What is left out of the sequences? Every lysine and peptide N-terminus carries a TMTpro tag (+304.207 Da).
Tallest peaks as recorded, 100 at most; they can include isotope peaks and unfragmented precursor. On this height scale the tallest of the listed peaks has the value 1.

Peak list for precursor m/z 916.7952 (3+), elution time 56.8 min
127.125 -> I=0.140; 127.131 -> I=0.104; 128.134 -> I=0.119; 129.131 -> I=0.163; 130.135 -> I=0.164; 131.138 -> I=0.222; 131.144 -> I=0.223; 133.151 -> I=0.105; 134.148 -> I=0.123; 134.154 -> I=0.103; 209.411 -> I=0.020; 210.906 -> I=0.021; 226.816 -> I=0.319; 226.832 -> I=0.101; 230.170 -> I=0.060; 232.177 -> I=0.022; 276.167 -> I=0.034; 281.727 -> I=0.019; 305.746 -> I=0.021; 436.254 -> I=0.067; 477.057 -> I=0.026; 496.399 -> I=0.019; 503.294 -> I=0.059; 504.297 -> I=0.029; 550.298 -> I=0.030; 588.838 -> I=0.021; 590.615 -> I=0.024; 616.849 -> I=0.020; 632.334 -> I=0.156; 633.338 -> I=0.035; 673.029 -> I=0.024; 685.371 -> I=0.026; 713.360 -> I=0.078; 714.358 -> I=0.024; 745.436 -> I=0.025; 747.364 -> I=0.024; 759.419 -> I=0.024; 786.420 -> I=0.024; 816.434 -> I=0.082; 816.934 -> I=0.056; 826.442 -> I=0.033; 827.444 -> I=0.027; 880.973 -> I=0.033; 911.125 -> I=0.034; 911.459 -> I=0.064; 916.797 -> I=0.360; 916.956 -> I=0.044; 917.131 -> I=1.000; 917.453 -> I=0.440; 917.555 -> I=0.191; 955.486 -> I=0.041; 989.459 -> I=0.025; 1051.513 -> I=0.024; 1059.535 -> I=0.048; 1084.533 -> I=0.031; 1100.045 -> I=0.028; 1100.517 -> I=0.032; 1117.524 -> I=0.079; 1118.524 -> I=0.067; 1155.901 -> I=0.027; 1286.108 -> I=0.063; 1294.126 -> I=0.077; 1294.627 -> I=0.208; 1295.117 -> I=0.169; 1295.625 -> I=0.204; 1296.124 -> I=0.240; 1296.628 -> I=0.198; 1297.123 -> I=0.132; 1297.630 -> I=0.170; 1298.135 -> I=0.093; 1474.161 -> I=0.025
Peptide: MNYLEEKDQQNDEQVTR
Probability: 99%
Alternative assignments: none
PTMs: only the fixed ones | Formula: C103[13C]14H188N28[15N]4O41S | Bond coverage: 12 of 16 | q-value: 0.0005 | Source protein: TonB-like protein (Bd0180, Q6MRB1) | Location: 1-17 | Neutral mass: 2747.364 Da
Assigned peaks: [(127.125, "tag reporter"), (127.131, "tag reporter"), (128.134, "tag reporter"), (129.131, "tag reporter"), (130.135, "tag reporter"), (131.138, "tag reporter"), (131.144, "tag reporter"), (133.151, "tag reporter"), (134.148, "tag reporter"), (134.154, "tag reporter"), (276.167, "y2"), (436.254, "b1"), (503.294, "y4"), (504.297, "y4 iso1"), (550.298, "b2"), (632.334, "y5"), (633.338, "y5 iso1"), (685.371, "a3"), (713.360, "b3"), (714.358, "b3 iso1"), (747.364, "y6"), (816.434, "b8++"), (816.934, "b8++ iso1"), (826.442, "b4"), (827.444, "b4 iso1"), (911.125, "p-NH3+++"), (911.459, "p-NH3+++ iso1"), (916.797, "p+++"), (917.131, "p+++ iso1"), (955.486, "b5"), (989.459, "y8"), (1084.533, "b6"), (1100.045, "y15++"), (1117.524, "y9"), (1118.524, "y9 iso1")]

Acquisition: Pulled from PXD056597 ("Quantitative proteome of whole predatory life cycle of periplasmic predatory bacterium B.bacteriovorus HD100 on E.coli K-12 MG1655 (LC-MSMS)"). The origin of the sample is Bdellovibrio bacteriovorus HD100. Recorded for this sample: strain: HD100 and K-12 MG1655; material: cell pellet; genotype: wild type; medium: Ca/HEPES buffer. Protease used: trypsin. Spectrometer: Orbitrap Fusion Lumos.